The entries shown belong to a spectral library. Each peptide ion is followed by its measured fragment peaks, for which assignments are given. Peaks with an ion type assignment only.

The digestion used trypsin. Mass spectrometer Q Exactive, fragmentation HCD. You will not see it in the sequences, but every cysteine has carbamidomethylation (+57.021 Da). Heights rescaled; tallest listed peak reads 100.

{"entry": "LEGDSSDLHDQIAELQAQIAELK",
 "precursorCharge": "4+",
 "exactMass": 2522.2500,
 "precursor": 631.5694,
 "data": [[101.072, 45.5, "imm Q"], [102.056, 44.1, "imm E"], [129.103, 18.8, "y1-H2O"], [130.087, 13.5, "y1-NH3"], [147.113, 33.7, "y1"], [185.129, 12.7, "IA internal"], [200.103, 19.7, "QA internal"], [201.087, 32.5, "AE internal"], [203.067, 22.2, "DS internal"], [215.139, 92.2, "a2"], [225.124, 10.2, "b2-H2O"], [242.150, 28.6, "QI internal"], [243.134, 76.7, "b2"], [260.198, 36.0, "y2"], [300.157, 9.5, "b3"], [313.188, 10.3, "QIA internal"], [314.171, 21.9, "IAE internal"], [371.234, 14.2, "y3-H2O"], [389.241, 18.6, "y3"], [460.277, 55.5, "y4"], [573.362, 54.7, "y5"], [599.255, 47.0, "b11++"], [655.798, 23.4, "b12++"], [684.398, 21.9, "y6-NH3"], [691.317, 21.2, "b13++"], [701.421, 38.9, "y6"], [746.834, 10.0, "b14-H2O++"], [755.839, 40.1, "b14++"], [772.458, 100.0, "y7"], [883.489, 27.1, "y8-NH3"], [900.518, 33.5, "y8"], [1197.501, 18.5, "b11"], [1310.587, 10.2, "b12"], [1510.671, 13.3, "b14"]]}
Match probability: 0.99

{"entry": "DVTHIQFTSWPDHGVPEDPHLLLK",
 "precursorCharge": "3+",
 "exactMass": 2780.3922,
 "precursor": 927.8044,
 "data": [[110.072, 57.6, "imm H"], [147.113, 7.7, "y1"], [159.092, 14.9, "imm W"], [187.107, 12.3, "a2"], [215.103, 10.2, "b2"], [235.119, 19.4, "PH internal"], [239.113, 9.8, "TH internal"], [251.150, 7.4, "HI internal"], [260.197, 9.4, "y2"], [348.203, 9.5, "PHL internal"], [373.281, 16.3, "y3"], [425.215, 11.0, "a4"], [435.198, 11.5, "b4-H2O"], [453.210, 54.4, "b4"], [461.288, 15.7, "PHLL internal"], [486.367, 11.5, "y4"], [506.237, 13.4, "PDHGV internal"], [538.298, 10.6, "a5"], [566.294, 36.7, "b5"], [574.372, 14.1, "PHLLL internal"], [677.879, 8.5, "y12++"], [689.328, 7.7, "PEDPHL internal"], [694.351, 18.3, "b6"], [720.477, 100.0, "y6"], [782.863, 10.0, "b13++"], [783.365, 10.9, "b13++ isotope"], [811.374, 35.2, "b14++"], [841.423, 17.7, "b7"], [860.907, 37.9, "b15++"], [861.410, 44.0, "b15++ isotope"], [1011.492, 8.5, "b9-H2O"], [1031.469, 44.3, "b18++"], [1061.599, 75.7, "y9"], [1100.058, 8.8, "y19-NH3++"], [1108.564, 12.2, "y19++"], [1197.568, 11.6, "b10-H2O"], [1215.586, 7.6, "b10"], [1217.691, 18.7, "y11"], [1427.657, 8.0, "b12"], [1566.819, 7.4, "y14"]]}
Match probability: 0.99

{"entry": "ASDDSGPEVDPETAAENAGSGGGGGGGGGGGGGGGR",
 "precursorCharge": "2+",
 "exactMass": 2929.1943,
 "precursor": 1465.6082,
 "data": [[175.120, 7.7, "y1"], [227.102, 14.8, "PE internal"], [284.126, 6.1, "GPE internal"], [289.162, 8.1, "y3"], [326.173, 16.7, "PEV internal"], [346.187, 8.1, "y4"], [403.206, 15.2, "y5"], [441.196, 40.9, "PEVD internal"], [460.229, 15.3, "y6"], [470.227, 5.9, "PETAA internal"], [517.249, 8.9, "y7"], [533.181, 5.4, "b6"], [574.271, 8.6, "y8"], [599.264, 5.4, "PETAAE internal"], [631.298, 13.9, "y9"], [688.314, 6.9, "y10"], [741.273, 17.4, "b8-H2O"], [745.338, 18.5, "y11"], [759.275, 33.2, "b8"], [802.352, 17.8, "y12"], [830.353, 5.7, "a9"], [840.342, 34.4, "b9-H2O"], [858.353, 49.2, "b9"], [859.369, 31.8, "y13"], [916.397, 27.9, "y14"], [955.368, 22.3, "b10-H2O"], [970.416, 6.9, "y26-H2O++"], [973.385, 100.0, "b10"], [979.430, 19.3, "y26++"], [1030.441, 50.7, "y16"], [1117.470, 32.5, "y17"], [1174.500, 71.0, "y18"], [1191.011, 7.0, "y30-NH3++"], [1199.501, 41.7, "y30++"], [1228.027, 20.7, "y31++"], [1245.532, 49.8, "y19"], [1353.537, 8.2, "b14-H2O"], [1359.583, 52.2, "y20"], [1371.556, 7.4, "b14"], [1442.592, 7.1, "b15"], [1457.119, 7.2, "precursor-NH3++"], [1488.612, 30.5, "y21"], [1559.656, 51.3, "y22"], [1630.716, 30.7, "y23"], [1667.670, 5.1, "b17-H2O"], [1731.731, 21.5, "y24"], [1756.716, 5.6, "b18"], [1939.837, 7.5, "y26-H2O"], [1940.804, 12.2, "y26-NH3"], [1957.840, 95.2, "y26"], [2072.870, 39.6, "y27"]]}
Match probability: 0.99